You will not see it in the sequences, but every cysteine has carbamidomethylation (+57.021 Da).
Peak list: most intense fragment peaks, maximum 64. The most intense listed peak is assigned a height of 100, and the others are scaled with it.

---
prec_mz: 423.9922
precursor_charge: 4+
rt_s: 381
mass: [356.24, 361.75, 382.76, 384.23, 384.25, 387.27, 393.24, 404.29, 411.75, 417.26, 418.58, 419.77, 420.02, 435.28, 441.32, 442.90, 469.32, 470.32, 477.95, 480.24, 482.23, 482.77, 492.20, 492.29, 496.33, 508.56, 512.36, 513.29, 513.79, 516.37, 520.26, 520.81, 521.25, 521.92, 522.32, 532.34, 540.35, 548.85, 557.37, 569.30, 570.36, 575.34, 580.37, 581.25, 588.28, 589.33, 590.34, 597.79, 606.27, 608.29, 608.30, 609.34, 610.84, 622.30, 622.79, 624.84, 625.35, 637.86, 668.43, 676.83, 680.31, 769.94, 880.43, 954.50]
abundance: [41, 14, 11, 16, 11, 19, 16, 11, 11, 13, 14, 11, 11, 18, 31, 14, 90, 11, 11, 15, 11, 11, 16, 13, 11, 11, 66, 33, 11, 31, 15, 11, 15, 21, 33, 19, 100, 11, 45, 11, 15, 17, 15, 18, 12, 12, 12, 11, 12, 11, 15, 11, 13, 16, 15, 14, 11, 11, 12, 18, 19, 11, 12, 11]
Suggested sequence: RAQLAKAEDGHAVAKK
ID confidence: secure, 99%
Calculated monoisotopic mass: 1691.9431 Da
Precursor mass error: -2.0 ppm
Cleavages seen: 9 of 15
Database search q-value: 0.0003
Taxon: Homo sapiens
Peptide ends: one end was not made by the enzyme
Order not fixed by the main ion series: R1-Q3, E8-D9, V13-K16
Marked peaks: 356.24 = b3, 469.32 = b4, 470.32 = b4 iso1, 477.95 = y9++, 492.20 = b9++, 516.37 = y5, 520.81 = b10++, 522.32 = b5-H2O, 540.35 = b5, 589.33 = b11++, 624.84 = b12++, 668.43 = b6, 954.50 = y9

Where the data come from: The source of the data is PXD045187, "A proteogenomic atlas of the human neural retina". The sample analysed here came from Homo sapiens. Sample conditions: material: neural retina; clinical group: healthy (no visual impairment). Digest: chymotrypsin. Tandem mass spectra were obtained on timsTOF Pro 2. Fragments were measured at unit resolution, so match them within 0.5 m/z.